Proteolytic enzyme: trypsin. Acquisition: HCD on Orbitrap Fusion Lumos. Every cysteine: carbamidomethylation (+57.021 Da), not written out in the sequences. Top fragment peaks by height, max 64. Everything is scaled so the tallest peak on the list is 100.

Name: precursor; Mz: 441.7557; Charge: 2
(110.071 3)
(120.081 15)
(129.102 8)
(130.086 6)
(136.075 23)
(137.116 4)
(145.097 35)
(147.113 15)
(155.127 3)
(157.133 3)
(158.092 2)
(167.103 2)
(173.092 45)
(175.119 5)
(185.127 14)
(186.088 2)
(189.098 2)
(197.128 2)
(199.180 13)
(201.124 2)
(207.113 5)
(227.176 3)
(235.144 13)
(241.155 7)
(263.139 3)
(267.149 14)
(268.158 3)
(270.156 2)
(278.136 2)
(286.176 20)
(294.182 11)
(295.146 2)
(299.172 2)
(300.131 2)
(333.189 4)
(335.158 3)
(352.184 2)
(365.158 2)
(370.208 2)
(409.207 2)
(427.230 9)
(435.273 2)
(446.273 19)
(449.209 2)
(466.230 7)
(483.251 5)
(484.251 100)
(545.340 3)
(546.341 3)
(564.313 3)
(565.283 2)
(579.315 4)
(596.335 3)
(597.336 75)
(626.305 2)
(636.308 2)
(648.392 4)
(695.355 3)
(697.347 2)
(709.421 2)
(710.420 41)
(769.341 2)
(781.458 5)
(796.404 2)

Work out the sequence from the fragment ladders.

Neutral precursor mass: 881.497 Da, from m/z 441.7557 at charge 2+.

y ions in order from the C-terminus, measured from water plus a proton (19.018):
y1 185.127: +166.109 = R(+10.01)
y3 370.208: +185.081 = a gap, perhaps A + N, or G + Q
y4 427.230: +57.022 = G
y5 484.251: +57.021 = G
y6 597.336: +113.085 = L/I
y7 710.420: +113.084 = L/I
y8 781.458: +71.038 = A
Intact peptide (MH+) less the final y ion: 101.05 = T

b-ion series, N-terminus onward, starting at 1.007 (a proton):
b2 173.092: +172.085 = a gap, perhaps A + T
b3 286.176: +113.084 = L/I

Putting the steps together: TALLGG(185.081 Da)R[+10.0083]. This is not a full sequence. I and L are not distinguished.

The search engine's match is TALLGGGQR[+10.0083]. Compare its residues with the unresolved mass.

- GQ: calculated 185.080, observed 185.081
Its calculated mass is 881.496 Da, and the precursor gives 881.497.

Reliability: 99%
Fragment matches: {"a2": 145.097, "internal GQ-CO": 158.092, "b2": 173.092, "y1": 185.127, "internal GQ": 186.088, "internal LL-CO": 199.180, "internal LL": 227.176, "b3": 286.176, "y6^2": 299.172, "internal GGGQ": 300.131, "y3": 370.208, "y4": 427.230, "y5": 484.251, "y6": 597.336, "y7": 710.420, "y8": 781.458}